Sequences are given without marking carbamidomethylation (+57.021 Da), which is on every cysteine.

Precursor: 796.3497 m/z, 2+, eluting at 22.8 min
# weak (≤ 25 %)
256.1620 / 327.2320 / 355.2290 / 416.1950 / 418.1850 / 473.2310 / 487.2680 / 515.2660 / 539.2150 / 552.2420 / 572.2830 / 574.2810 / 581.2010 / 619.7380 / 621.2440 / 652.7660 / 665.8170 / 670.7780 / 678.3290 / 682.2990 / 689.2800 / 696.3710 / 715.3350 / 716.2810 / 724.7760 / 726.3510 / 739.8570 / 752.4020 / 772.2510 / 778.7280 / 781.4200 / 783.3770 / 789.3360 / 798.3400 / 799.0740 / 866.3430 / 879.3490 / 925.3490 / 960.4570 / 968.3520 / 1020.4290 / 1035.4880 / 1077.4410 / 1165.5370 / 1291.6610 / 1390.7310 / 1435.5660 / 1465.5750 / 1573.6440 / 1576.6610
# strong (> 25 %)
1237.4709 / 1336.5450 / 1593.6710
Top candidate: GVVVCGPGGMCDEVR
Probability correct: 90%
PTMs: only the fixed ones
Intensity explained: 38%
Protein's organism: Periconia digitata
Residues the ladder does not order: G1-V3, P7-G8, M10-R15
Marked peaks:
  866.3430 y7
  1020.4290 y9 +PG
  1077.4410 y10 +G
  539.2150 y10^2
  1237.4709 y11 +C
  1336.5450 y12 +V
  256.1620 b3 +GVV
  355.2290 b4 +V
  515.2660 b5 +C
  572.2830 b6 +G
  726.3510 b8 +PG
  783.3770 b9 +G
  487.2680 a5
  416.1950 int VVCG

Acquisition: Species sampled: Periconia digitata. The sample: strain: Y3 (CNCM I-4278); material: mycelium. Digestion protease: trypsin. The instrument in this experiment was timsTOF Pro.